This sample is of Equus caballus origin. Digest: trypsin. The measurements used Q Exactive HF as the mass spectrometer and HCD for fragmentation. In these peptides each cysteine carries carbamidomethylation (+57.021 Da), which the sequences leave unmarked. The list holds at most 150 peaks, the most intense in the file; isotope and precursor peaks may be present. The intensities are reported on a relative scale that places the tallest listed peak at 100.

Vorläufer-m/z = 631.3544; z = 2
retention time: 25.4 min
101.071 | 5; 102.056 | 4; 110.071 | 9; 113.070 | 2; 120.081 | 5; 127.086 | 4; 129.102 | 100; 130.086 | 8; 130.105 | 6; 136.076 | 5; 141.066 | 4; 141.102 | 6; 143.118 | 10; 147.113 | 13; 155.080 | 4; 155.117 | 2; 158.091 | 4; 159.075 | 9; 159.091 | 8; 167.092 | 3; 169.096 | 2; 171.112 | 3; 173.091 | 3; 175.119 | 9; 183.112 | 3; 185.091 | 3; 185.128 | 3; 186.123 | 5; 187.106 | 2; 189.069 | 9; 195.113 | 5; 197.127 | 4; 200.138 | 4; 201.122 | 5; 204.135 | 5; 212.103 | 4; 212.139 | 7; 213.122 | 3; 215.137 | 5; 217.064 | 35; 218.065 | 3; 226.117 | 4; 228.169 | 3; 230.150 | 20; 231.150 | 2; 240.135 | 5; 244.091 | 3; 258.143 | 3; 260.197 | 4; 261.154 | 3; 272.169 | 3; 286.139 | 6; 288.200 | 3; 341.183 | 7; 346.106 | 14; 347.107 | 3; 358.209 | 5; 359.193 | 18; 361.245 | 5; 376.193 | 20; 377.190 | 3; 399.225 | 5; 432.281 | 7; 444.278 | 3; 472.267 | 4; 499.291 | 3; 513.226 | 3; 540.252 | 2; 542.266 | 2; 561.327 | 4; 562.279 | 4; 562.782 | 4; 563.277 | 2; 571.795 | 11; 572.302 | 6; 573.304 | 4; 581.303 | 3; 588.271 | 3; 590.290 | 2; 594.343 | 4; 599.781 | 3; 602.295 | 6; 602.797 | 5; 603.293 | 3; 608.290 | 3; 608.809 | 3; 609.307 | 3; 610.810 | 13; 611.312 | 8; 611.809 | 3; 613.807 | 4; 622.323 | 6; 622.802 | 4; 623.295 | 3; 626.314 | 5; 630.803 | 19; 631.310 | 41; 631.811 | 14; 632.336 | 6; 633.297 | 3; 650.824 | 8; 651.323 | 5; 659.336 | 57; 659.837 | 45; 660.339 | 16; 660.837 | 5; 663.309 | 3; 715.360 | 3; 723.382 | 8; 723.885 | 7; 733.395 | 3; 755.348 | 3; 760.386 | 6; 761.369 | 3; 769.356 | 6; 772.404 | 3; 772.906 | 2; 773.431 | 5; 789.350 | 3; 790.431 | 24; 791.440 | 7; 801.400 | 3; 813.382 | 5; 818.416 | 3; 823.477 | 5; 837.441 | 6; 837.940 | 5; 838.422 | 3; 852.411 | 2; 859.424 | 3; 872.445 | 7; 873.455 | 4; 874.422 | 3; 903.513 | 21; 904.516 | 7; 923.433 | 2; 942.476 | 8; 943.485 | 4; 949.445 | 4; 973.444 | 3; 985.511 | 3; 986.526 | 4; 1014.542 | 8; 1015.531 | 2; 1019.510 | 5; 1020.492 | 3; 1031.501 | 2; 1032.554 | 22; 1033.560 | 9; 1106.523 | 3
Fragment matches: E immonium = 102.056; y1-H2O = 129.102; y1-NH3 = 130.086; y1-H2O M+1 = 130.105; y1 = 147.113; b2-H2O = 212.139; b2-NH3 = 213.122; b2 = 230.150; y2 = 260.197; b3-H2O = 341.183; b3 = 359.193; y3 = 361.245; y4 = 432.281; y5 = 561.327; y8 = 790.431; y8 M+1 = 791.440; y9 = 903.513; y9 M+1 = 904.516; y10-H2O = 1014.542; y10-NH3 = 1015.531; y10 = 1032.554; y10 M+1 = 1033.560
Call: TKEIGTAEATLK, 99%
PTMs: none | Elemental formula: C54H96N14O20 | Error: +1.4 ppm | Cleavages seen: 8 of 11 | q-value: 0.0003 | Residues whose order the peaks leave open: T1-K2, G5-A7